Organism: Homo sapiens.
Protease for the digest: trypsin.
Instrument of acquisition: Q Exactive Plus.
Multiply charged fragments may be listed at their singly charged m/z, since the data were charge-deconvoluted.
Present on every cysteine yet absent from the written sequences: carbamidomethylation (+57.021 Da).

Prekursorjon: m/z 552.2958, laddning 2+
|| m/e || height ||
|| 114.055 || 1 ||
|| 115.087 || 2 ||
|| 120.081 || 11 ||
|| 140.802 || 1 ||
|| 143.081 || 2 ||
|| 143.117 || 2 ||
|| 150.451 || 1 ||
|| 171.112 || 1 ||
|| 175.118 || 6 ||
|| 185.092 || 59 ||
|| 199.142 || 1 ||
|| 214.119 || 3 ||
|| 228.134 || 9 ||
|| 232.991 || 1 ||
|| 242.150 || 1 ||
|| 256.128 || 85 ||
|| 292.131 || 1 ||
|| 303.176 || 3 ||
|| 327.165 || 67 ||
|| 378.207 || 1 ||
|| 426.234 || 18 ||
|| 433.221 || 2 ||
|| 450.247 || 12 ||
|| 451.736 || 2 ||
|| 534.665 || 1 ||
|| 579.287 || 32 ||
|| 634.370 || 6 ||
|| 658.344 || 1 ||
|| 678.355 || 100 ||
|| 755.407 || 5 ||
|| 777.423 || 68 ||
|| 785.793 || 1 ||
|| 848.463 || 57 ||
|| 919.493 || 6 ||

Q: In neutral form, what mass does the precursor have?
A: 1102.577 Da; that is (m/z − 1.00728) times 2.

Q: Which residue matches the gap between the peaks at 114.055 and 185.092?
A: For a gap of 71.037, the match is alanine (A), with residue mass 71.037.

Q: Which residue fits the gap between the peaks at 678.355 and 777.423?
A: The match is valine (V): gap 99.068, residue mass 99.068.

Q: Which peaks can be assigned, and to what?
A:
678.355 → y5
256.128 → b3
777.423 → y6
327.165 → b4
185.092 → b2
848.463 → y7
579.287 → y4
426.234 → b5
450.247 → y3
120.081 → imm. F
228.134 → a3
175.118 → y1
919.493 → y8
214.119 → AAA internal
303.176 → y2
143.081 → AA internal
451.736 → y8-NH3++
115.087 → AA-CO internal
143.117 → AV-CO internal
433.221 → y3-NH3
171.112 → AV internal
242.150 → AAV internal
114.055 → b1
199.142 → VV internal

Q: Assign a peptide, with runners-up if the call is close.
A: (ac)-AAAAVVEFQR (99%)

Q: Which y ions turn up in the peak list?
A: y1, y2, y3, y4, y5, y6, y7 and y8.

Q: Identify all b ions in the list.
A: b1, b2, b3, b4 and b5.

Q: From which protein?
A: 26S proteasome non-ATPase regulatory subunit 11 (PSMD11, O00231), residues 2 to 11.